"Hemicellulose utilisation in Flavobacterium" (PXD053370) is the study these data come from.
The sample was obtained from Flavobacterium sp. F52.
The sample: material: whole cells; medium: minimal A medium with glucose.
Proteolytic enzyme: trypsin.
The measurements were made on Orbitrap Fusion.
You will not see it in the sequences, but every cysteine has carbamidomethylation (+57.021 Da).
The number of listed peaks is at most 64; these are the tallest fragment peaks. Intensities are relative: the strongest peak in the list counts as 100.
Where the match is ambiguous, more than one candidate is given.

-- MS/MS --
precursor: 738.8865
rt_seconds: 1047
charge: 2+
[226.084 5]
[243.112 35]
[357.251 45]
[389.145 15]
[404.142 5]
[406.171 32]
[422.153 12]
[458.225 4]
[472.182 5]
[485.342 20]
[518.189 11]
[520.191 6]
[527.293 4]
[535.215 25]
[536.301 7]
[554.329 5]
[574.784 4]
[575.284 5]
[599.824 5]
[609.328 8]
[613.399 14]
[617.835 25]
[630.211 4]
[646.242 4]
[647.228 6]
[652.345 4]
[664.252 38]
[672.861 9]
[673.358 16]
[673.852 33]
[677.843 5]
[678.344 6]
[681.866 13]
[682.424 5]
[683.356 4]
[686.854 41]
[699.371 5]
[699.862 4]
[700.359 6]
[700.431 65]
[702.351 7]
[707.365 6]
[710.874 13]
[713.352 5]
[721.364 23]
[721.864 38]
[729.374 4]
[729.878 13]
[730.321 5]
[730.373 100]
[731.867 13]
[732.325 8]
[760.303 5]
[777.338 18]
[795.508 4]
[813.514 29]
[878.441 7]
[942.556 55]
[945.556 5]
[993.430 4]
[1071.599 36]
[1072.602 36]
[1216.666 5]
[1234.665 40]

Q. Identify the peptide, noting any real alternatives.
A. NQYEEISQKPLK
Posterior probability: 99%

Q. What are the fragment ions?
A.
| m/z | ion |
|---|---|
| 226.084 | b(2)-NH3 |
| 243.112 | b(2) |
| 357.251 | y(3) |
| 389.145 | b(3)-NH3 |
| 404.142 | internal YEE-H2O |
| 406.171 | b(3) |
| 422.153 | internal YEE |
| 458.225 | internal EISQ |
| 485.342 | y(4) |
| 518.189 | b(4)-NH3 |
| 527.293 | y(9)-H2O++ |
| 535.215 | b(4) |
| 536.301 | y(9)++ |
| 609.328 | y(10)-NH3++ |
| 613.399 | y(5) |
| 617.835 | y(10)++ |
| 646.242 | b(5)-H2O |
| 647.228 | b(5)-NH3 |
| 664.252 | b(5) |
| 672.861 | y(11)-H2O++ |
| 673.358 | y(11)-NH3++ |
| 681.866 | y(11)++ |
| 682.424 | y(6)-H2O |
| 700.431 | y(6) |
| 729.878 | prec-H2O++ |
| 730.373 | prec-NH3++ |
| 760.303 | b(6)-NH3 |
| 777.338 | b(6) |
| 795.508 | y(7)-H2O |
| 813.514 | y(7) |
| 942.556 | y(8) |
| 1071.599 | y(9) |
| 1072.602 | y(9) isotope |
| 1216.666 | y(10)-H2O |
| 1234.665 | y(10) |

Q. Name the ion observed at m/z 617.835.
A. The signal at m/z 617.835 corresponds to y(10)++, namely the last 10 residues (YEEISQKPLK), charge 2+.

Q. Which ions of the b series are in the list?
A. b2, b3, b4, b5 and b6.

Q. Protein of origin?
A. 4-hydroxythreonine-4-phosphate dehydrogenase (pdxA, A0AAC9CZH6, Flavobacterium anhuiense), residues 332 to 343 (other genes whose proteins hold it: 2).

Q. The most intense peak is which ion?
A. Peak m/z 730.373 -> prec-NH3++: the whole peptide after loss of ammonia.